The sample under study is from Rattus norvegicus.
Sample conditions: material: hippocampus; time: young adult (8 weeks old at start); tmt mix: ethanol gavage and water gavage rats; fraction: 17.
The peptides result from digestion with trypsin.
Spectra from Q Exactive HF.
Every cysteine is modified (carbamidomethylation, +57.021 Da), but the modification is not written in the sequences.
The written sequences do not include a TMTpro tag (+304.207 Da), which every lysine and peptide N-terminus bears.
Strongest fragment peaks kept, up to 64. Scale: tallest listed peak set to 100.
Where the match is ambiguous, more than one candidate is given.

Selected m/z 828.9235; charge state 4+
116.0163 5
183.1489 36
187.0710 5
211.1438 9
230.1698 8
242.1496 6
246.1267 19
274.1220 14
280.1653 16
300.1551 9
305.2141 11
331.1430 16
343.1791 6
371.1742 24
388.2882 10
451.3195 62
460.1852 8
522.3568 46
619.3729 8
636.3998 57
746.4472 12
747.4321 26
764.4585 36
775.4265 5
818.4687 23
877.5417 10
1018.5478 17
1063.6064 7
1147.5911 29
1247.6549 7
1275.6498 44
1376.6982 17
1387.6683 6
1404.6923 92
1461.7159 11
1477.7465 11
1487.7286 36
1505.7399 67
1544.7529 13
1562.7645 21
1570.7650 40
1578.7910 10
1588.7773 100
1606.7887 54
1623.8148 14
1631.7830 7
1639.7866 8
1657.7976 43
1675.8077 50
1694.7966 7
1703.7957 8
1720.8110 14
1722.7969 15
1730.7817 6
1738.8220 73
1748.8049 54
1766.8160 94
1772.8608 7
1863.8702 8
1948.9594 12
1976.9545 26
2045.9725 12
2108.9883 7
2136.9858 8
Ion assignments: 1588.7773 is b11-18; 1766.8160 is b12; 1404.6923 is b9; 1738.8220 is a12; 1505.7399 is b10; 451.3195 is y1; 636.3998 is y3; 1606.7887 is b11; 1748.8049 is b12-18; 522.3568 is y2; 1275.6498 is b8; 764.4585 is y4; 1487.7286 is b10-18; 183.1489 is int PI-28; 1147.5911 is b7; 747.4321 is y4-17; 1976.9545 is b14; 371.1742 is int CPI; 818.4687 is b4; 246.1267 is int IC-28; 1376.6982 is a9; 1018.5478 is b6; 331.1430 is int CLG; 274.1220 is int IC; 1948.9594 is a14; 746.4472 is y4-18; 305.2141 is intact tag; 1477.7465 is a10; 877.5417 is y5; 1578.7910 is a11; 211.1438 is int PI; 300.1551 is int LGE; 1863.8702 is b13; 2136.9858 is b15; 460.1852 is int TTCP; 619.3729 is y3-17; 1063.6064 is y7; 2108.9883 is a15; 1247.6549 is a8; 242.1496 is int IQ; 1387.6683 is b9-17; 187.0710 is int DA
Match: LREDAEEQETTCPICLGEIQNAK
Certainty: confident, 99%
Molecular formula: C126[13C]14H232N34[15N]4O49S2 | Calculated mass: 3311.6623 Da | Intensity explained: 79% | Bond coverage: 17 of 22 | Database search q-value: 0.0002 | Species: Rattus norvegicus | Measured neutral mass: 3311.665 Da